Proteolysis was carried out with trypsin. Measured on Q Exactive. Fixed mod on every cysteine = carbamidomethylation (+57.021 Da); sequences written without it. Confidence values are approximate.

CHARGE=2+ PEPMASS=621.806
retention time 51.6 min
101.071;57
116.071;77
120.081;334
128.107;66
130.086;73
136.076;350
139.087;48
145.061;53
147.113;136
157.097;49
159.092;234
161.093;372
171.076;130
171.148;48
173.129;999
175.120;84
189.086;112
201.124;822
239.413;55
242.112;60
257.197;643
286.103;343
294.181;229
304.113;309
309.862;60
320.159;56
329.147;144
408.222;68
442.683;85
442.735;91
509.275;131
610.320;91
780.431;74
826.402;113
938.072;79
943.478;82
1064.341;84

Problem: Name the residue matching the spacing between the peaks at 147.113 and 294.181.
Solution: The residue matching the gap of 147.068 is phenylalanine (F), residue mass 147.068.

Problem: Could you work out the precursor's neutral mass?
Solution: A neutral mass of 1241.597 Da follows from (m/z − 1.00728) × 2.

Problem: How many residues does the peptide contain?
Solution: A total of 11 residues.

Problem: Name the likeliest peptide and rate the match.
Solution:
#1 TSDISSTAWFK (prob. 99%)

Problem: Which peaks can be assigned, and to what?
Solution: 161.093 -> a2 | 286.103 -> b3-H2O | 120.081 -> immonium F | 304.113 -> b3 | 159.092 -> immonium W | 294.181 -> y2 | 147.113 -> y1 | 171.076 -> b2-H2O | 826.402 -> y7 | 189.086 -> b2 | 130.086 -> y1-NH3

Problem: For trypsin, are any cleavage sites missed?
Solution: The peptide contains none.

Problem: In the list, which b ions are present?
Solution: b2 and b3.

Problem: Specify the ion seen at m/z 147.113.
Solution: At m/z 147.113 the ion is y1, which denotes the last residue (K), charge 1+.